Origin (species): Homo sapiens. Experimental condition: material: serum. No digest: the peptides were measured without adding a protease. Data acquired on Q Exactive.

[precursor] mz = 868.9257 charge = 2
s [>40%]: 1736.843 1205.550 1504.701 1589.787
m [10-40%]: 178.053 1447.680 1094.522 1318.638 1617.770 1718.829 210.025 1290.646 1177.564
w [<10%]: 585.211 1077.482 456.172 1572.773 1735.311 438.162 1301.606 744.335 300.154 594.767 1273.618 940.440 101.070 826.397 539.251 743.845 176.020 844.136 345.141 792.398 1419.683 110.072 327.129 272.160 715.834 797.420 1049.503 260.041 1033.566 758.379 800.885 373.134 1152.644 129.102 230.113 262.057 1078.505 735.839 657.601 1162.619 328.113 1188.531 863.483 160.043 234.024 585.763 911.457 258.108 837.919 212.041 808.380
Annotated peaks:
| m/z | ion |
|---|---|
| 101.07 | immonium Q |
| 110.07 | immonium H |
| 230.11 | internal TQ |
| 258.11 | internal QE |
| 272.16 | y3-18 |
| 300.15 | internal LEG |
| 327.13 | internal DTQ-18 |
| 328.11 | b3 |
| 345.14 | internal DTQ |
| 438.16 | b4-18 |
| 456.17 | b4 |
| 539.25 | b9^2+ |
| 585.21 | b5 |
| 594.77 | b10-17^2+ |
| 715.83 | b12-17^2+ |
| 743.85 | b13-18^2+ |
| 744.34 | b13-17^2+ |
| 797.42 | y7 |
| 800.89 | b14-17^2+ |
| 808.38 | b7-18 |
| 826.40 | b7 |
| 911.46 | y8 |
| 940.44 | b8 |
| 1049.50 | a9 |
| 1077.48 | b9 |
| 1152.64 | y10 |
| 1177.56 | a10 |
| 1188.53 | b10-17 |
| 1205.55 | b10 |
| 1290.65 | a11 |
| 1301.61 | b11-17 |
| 1318.64 | b11 |
| 1419.68 | a12 |
| 1447.68 | b12 |
| 1504.70 | b13 |
| 1589.79 | a14 |
| 1617.77 | b14 |
| 1736.84 | precursor |
Plausible peptides: {"[Gln->pyro-Glu]-QDTQEKLNHQLEGLT": "confident"}
Modified residues: cyclisation to pyroglutamate on the N-terminus
Error: -0.5 ppm
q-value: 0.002
From protein: Apolipoprotein A-IV (APOA4, P06727)
Residues: 228-242
Measured neutral mass: 1735.837 Da